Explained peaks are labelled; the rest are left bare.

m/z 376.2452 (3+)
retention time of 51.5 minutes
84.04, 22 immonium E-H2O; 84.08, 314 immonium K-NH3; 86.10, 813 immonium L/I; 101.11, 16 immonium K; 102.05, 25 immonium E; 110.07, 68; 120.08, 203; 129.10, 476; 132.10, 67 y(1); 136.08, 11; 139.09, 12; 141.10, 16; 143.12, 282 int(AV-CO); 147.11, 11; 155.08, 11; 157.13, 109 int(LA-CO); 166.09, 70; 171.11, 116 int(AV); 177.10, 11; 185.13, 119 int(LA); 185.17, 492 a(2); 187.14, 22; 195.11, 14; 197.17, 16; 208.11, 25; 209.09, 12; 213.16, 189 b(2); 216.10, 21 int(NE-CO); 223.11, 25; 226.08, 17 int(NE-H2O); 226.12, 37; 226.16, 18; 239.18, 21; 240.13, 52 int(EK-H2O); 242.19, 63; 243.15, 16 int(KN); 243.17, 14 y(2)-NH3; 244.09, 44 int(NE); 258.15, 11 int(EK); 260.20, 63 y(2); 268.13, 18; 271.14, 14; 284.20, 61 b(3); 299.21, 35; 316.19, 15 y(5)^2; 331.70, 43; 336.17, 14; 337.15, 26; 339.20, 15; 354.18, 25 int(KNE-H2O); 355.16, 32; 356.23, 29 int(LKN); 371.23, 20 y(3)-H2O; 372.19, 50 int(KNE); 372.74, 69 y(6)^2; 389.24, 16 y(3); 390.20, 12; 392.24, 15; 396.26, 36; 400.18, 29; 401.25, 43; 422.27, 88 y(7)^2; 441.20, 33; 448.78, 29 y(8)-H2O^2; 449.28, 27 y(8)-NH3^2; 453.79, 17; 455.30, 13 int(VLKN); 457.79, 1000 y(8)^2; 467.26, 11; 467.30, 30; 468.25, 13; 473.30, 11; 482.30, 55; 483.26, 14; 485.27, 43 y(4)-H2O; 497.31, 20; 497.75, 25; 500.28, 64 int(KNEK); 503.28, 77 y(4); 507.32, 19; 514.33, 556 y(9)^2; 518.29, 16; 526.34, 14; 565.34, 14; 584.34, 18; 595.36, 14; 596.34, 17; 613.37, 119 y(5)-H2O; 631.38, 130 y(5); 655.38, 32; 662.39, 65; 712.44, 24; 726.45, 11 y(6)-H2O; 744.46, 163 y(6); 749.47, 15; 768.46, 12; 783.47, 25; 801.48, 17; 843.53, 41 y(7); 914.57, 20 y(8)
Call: VLAVLKNEKL
Estimated confidence: 0.99
Also possible: -
Modifications: none | Formula: C52H95N13O14 | Monoisotopic mass: 1125.7121 Da | Intensity explained: 73% | Precursor neutral mass: 1125.714 Da | Residues whose order the peaks leave open: none
Probably co-isolated: KLGPAPKTLGF (3+, m/z 376.90): y(1) at 166.09; y(2) at 223.11; b(2) at 242.19; b(3) at 299.21; b(4) at 396.26; b(5) at 467.30; y(5) at 565.34; y(6) at 662.39

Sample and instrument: The material is from Homo sapiens. The spectra come from peptides that were not subjected to protease digestion. Setup: Orbitrap Fusion, HCD.